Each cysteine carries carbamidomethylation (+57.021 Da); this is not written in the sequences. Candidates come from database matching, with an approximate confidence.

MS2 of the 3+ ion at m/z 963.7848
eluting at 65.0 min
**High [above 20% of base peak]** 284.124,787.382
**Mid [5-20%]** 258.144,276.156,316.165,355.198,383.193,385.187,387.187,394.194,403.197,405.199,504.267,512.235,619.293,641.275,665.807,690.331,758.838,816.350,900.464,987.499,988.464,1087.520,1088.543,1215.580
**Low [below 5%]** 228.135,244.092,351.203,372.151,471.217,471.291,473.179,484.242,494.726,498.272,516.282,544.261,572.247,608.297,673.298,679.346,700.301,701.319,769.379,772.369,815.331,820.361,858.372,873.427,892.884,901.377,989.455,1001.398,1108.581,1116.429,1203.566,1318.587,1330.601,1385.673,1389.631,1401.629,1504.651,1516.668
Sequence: GIPAFSIYGHDVQDADDTSIPADVEEK - high, 99%
Modifications: none
Chemical formula: C126H189N31O47
Theoretical neutral mass: 2888.3352 Da
Share of listed intensity explained: 70%
Cleavages seen: 13 of 26
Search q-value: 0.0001
Source protein: L-fucose isomerase (fucI, Q8X6R5)
Position in protein: 132-158
Taxon: Escherichia coli
Residues the ladder does not order: G1-Q13, E26-K27
Annotated peaks: 228.135 [internal VQ] | 244.092 [internal QD] | 258.144 [y2-H2O] | 276.156 [y2] | 284.124 [internal PAD] | 316.165 [internal PAF] | 383.193 [internal PADV] | 385.187 [y7-H2O^2+] | 387.187 [y3-H2O] | 394.194 [y7^2+] | 403.197 [internal PAFS] | 405.199 [y3] | 473.179 [internal YGHD] | 504.267 [y4] | 512.235 [internal PADVE] | 516.282 [internal PAFSI] | 619.293 [y5] | 641.275 [internal PADVEE] | 673.298 [y6-NH3] | 679.346 [internal PAFSIY] | 690.331 [y6] | 769.379 [y7-H2O] | 787.382 [y7] | 892.884 [b17-NH3^2+] | 900.464 [y8] | 987.499 [y9] | 1088.543 [y10] | 1203.566 [y11] | 1318.587 [y12] | 1385.673 [b13] | 1389.631 [y13] | 1504.651 [y14]

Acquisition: Origin (species): Escherichia coli. Protein cleavage by trypsin. The instrument in this experiment was Q Exactive; ions were fragmented by HCD.